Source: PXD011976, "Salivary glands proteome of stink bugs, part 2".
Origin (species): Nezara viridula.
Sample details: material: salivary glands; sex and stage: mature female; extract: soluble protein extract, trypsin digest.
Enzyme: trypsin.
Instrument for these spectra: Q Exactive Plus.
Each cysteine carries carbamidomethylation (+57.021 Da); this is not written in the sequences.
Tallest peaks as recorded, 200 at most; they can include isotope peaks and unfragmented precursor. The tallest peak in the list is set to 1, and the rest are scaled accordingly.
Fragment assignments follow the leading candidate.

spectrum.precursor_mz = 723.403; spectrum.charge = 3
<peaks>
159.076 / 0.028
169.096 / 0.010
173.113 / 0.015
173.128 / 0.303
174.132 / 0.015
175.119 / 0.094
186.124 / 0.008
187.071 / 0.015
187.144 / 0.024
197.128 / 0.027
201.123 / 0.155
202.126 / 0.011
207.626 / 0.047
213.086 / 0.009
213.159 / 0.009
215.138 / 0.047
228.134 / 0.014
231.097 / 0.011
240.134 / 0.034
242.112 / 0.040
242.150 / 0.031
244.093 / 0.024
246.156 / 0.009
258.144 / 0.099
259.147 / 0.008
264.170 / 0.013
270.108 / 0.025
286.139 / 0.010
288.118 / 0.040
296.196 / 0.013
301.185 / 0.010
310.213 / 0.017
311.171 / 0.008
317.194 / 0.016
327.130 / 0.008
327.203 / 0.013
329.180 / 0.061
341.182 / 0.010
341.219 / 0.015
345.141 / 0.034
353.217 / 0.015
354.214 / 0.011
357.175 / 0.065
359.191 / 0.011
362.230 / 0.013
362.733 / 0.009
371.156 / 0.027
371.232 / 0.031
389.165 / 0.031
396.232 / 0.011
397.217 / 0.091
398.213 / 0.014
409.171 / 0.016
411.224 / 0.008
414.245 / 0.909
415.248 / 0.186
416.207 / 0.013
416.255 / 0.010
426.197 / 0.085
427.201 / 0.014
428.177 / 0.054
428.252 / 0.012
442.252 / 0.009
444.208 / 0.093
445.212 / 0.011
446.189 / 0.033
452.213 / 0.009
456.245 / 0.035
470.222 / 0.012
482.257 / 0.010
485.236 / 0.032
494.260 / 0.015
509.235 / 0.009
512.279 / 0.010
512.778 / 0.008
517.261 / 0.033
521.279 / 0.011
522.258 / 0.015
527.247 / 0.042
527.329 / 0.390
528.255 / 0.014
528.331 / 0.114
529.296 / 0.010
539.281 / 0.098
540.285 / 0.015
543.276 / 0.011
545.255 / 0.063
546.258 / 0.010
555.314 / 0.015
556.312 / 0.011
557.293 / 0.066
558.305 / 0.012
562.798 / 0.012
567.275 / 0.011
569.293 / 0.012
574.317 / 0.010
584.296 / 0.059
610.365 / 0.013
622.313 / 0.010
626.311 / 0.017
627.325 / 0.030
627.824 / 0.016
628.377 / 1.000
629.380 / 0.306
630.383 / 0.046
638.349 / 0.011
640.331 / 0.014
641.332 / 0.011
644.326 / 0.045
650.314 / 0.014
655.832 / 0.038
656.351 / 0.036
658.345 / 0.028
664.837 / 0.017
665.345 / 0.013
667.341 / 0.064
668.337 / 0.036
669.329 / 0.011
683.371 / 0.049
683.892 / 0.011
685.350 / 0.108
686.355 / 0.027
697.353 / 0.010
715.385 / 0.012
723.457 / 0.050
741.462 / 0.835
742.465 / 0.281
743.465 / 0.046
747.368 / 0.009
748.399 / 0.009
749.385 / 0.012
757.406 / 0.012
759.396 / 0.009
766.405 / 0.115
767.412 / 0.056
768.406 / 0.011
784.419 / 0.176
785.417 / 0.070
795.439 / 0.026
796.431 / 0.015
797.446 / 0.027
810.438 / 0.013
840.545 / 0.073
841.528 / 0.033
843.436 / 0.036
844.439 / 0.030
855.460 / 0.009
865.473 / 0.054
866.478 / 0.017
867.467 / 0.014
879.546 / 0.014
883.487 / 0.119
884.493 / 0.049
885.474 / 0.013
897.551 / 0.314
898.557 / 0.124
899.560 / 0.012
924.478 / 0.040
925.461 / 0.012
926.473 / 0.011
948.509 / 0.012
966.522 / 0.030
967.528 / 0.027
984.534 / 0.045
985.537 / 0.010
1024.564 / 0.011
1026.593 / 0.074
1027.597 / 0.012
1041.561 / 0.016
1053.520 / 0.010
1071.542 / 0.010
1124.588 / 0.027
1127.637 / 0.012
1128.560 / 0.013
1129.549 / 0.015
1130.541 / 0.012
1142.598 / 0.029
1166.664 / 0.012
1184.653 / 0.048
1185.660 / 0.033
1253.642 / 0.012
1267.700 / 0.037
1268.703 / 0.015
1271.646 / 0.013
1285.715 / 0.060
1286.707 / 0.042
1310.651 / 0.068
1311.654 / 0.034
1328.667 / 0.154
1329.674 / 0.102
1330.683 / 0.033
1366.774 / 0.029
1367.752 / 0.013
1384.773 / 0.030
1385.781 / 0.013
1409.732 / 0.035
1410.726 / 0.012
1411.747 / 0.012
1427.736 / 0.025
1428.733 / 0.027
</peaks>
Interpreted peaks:
175.119  y1 +R
246.156  y2 +A
317.194  y3 +A
414.245  y4 +P
207.626  y4++
527.329  y5 +L
264.170  y5++
628.377  y6 +T
741.462  y7 +L
371.232  y7++
897.551  y9 +GV
1026.593  y10 +E
1127.637  y11 +T
1184.653  y12 +G
1285.715  y13 +T
1384.773  y14 +V
201.123  b2 +SL
258.144  b3 +G
329.180  b4 +A
444.208  b5 +D
557.293  b6 +L
685.350  b7 +Q
784.419  b8 +V
883.487  b9 +V
984.534  b10 +T
1041.561  b11 +G
1142.598  b12 +T
1271.646  b13 +E
1328.667  b14 +G
1427.736  b15 +V
396.232  y4-H2O
397.217  y4-NH3
610.365  y6-H2O
362.230  y7-H2O++
879.546  y9-H2O
555.314  y11-H2O++
1267.700  y13-H2O
1366.774  y14-H2O
1367.752  y14-NH3
683.892  y14-H2O++
797.446  y16-H2O++
240.134  b3-H2O
311.171  b4-H2O
426.197  b5-H2O
539.281  b6-H2O
667.341  b7-H2O
766.405  b8-H2O
865.473  b9-H2O
966.522  b10-H2O
1124.588  b12-H2O
1253.642  b13-H2O
1310.651  b14-H2O
1409.732  b15-H2O
173.128  a2
301.185  a4
529.296  a6
159.076  int. TG
169.096  int. PA
187.071  int. AD
187.144  int. LT-CO
197.128  int. LT-H2O
213.086  int. TE-H2O
213.159  int. VL
215.138  int. LT
228.134  int. QV
231.097  int. TE
242.150  int. LQ
244.093  int. GAD
270.108  int. GTE-H2O
286.139  int. EGV
288.118  int. GTE
327.203  int. QVV
341.219  int. LQV
345.141  int. GTEG
353.217  int. LPAA
357.175  int. DLQ
359.191  int. VTGT
389.165  int. TGTE
428.252  int. QVVT
456.245  int. DLQV
174.132  a2 13C
202.126  b2 13C
259.147  b3 13C
362.733  y7-H2O++ 13C
415.248  y4 13C
416.255  y4 13C2
427.201  b5-H2O 13C
445.212  b5 13C
528.331  y5 13C
540.285  b6-H2O 13C
629.380  y6 13C
630.383  y6 13C2
686.355  b7 13C
742.465  y7 13C
743.465  y7 13C2
767.412  b8-H2O 13C
785.417  b8 13C
866.478  b9-H2O 13C
884.493  b9 13C
898.557  y9 13C
899.560  y9 13C2
967.528  b10-H2O 13C
985.537  b10 13C
1027.597  y10 13C
1185.660  y12 13C
1268.703  y13-H2O 13C
1286.707  y13 13C
1311.654  b14-H2O 13C
1329.674  b14 13C
1330.683  b14 13C2
1385.781  y14 13C
1410.726  b15-H2O 13C
1428.733  b15 13C
Best candidate: SLGADLQVVTGTEGVLTLPAAR [secure]
Mods: none; Elemental formula: C94H162N26O32; Calculated mass: 2167.1848 Da; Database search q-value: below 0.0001; Protein's organism: Nezara viridula; Measured neutral mass: 2167.187 Da